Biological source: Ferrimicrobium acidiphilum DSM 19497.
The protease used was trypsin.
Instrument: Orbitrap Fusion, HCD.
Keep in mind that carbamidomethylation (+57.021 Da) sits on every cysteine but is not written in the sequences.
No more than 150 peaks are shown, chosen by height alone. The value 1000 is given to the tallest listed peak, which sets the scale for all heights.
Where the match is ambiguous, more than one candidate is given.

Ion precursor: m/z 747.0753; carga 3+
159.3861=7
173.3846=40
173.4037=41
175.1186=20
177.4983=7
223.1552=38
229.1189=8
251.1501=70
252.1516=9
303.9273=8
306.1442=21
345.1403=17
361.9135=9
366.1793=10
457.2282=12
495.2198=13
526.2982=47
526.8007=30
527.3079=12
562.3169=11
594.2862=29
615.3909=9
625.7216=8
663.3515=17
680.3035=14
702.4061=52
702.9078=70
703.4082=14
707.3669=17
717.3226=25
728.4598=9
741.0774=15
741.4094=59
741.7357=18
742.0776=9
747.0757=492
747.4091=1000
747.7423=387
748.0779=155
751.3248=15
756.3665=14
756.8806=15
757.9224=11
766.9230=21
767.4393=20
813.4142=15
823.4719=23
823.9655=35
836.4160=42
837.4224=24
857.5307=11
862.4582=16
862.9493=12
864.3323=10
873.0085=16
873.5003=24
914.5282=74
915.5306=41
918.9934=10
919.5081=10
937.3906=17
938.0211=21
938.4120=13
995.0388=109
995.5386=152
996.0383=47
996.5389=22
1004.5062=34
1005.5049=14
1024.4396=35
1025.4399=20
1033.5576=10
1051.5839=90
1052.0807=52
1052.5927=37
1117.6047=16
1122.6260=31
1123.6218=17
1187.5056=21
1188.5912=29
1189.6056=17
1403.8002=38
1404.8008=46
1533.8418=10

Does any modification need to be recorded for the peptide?
None.

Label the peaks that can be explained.
175.12 y_1, 223.16 a_2, 229.12 internal LD, 251.15 b_2, 252.15 b_2 13C, 366.18 b_3, 457.23 internal LDEV, 495.22 b_4, 526.30 y_9++, 526.80 y_9++ 13C, 594.29 b_5, 615.39 y_5, 663.35 b_12++, 702.41 y_13++, 702.91 y_13++ 13C, 703.41 y_13++ 13C2, 707.37 b_6, 728.46 y_6, 741.08 prec-H2O+++, 741.41 prec-NH3+++, 747.08 prec+++, 747.41 prec+++ 13C, 747.74 prec+++ 13C2, 748.08 prec+++ 13C3, 756.37 b_14++, 757.92 y_14-H2O++, 766.92 y_14++, 823.47 y_15++, 836.42 b_7, 837.42 b_7 13C, 862.46 b_16++, 873.01 y_16++, 914.53 y_8, 915.53 y_8 13C, 918.99 b_17++, 995.04 y_18++, 995.54 y_18++ 13C, 996.04 y_18++ 13C2, 996.54 y_18++ 13C3, 1004.51 b_9, 1005.50 b_9 13C, 1051.58 y_9, 1052.59 y_9 13C, 1117.60 b_10, 1122.63 y_10, 1123.62 y_10 13C, 1403.80 y_13, 1404.80 y_13 13C

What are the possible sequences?
HLDEVIEPALAHGELVLLDR (99%)

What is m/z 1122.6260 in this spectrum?
Ion y_10 is the peak at m/z 1122.6260: the last 10 residues (AHGELVLLDR), charge 1+.